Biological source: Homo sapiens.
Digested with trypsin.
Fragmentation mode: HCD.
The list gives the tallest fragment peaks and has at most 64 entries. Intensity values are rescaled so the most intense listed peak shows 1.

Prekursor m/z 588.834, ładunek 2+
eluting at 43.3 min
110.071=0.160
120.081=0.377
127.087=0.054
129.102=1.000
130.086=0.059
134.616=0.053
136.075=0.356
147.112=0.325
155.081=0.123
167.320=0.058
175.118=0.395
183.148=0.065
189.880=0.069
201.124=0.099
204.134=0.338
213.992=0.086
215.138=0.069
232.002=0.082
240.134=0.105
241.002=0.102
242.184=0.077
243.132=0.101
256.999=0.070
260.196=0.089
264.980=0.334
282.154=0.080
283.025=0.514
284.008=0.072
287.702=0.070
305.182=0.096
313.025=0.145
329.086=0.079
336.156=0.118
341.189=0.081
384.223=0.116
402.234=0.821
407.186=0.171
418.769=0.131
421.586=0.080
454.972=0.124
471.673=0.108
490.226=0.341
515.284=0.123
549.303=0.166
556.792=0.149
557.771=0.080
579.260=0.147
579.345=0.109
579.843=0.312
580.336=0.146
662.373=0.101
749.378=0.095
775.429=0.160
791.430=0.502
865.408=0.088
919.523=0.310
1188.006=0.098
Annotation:
m/z 129.102: y1-18
m/z 402.234: y4
m/z 791.430: y7
m/z 120.081: immonium F
m/z 204.134: y2
m/z 147.112: y1
m/z 919.523: y8
m/z 549.303: y5
m/z 775.429: b7
m/z 515.284: b5
m/z 384.223: y4-18
m/z 240.134: b3-18
m/z 305.182: y3
m/z 130.086: y1-17
First choice: GSIKELFPTGK (near certain, 99%)
Chemical formula: C54H89N13O16
Monoisotopic mass: 1175.6550 Da
Matched intensity: 43%
Backbone bonds with an ion: 8 of 10
Taxon: Homo sapiens
Neutral mass: 1175.653 Da
Residues the ladder does not order: G1-I3